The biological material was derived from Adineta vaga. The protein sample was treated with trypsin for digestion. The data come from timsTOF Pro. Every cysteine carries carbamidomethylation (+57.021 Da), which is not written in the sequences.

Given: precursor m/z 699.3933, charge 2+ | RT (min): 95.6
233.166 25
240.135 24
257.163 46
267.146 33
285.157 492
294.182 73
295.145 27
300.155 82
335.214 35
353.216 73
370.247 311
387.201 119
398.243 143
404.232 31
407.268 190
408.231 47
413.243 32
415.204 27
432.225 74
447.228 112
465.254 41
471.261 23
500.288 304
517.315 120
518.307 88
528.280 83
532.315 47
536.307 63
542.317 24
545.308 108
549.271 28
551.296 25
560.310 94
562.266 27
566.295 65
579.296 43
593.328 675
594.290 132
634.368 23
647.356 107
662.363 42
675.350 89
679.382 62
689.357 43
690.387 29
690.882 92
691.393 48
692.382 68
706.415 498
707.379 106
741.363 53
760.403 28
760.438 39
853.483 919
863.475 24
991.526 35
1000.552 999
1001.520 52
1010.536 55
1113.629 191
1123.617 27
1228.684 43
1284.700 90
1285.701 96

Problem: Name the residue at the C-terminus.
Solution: Lysine (K)

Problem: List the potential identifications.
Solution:
  LGNIFFIGELFK (prob. 99%)

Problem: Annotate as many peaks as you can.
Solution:
257.16	a3
267.15	b3-H2O
285.16	b3
294.18	y2
295.15	int(FF)
300.16	int(IGE)
370.25	a4
398.24	b4
407.27	y3
408.23	int(IFF)
413.24	int(IGEL)
432.23	int(GNIF)
447.23	int(FIGE)
465.25	int(FFIG)
517.32	a5
518.31	y4-H2O
528.28	b5-NH3
536.31	y4
545.31	b5
593.33	y5
675.35	b6-NH3
690.39	p-H2O 2+
690.88	p-NH3 2+
692.38	b6
706.42	y6
853.48	y7
991.53	b9
1000.55	y8
1113.63	y9
1284.70	y11
1285.70	y11 isotope

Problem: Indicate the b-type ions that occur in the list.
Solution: b3, b4, b5, b6 and b9.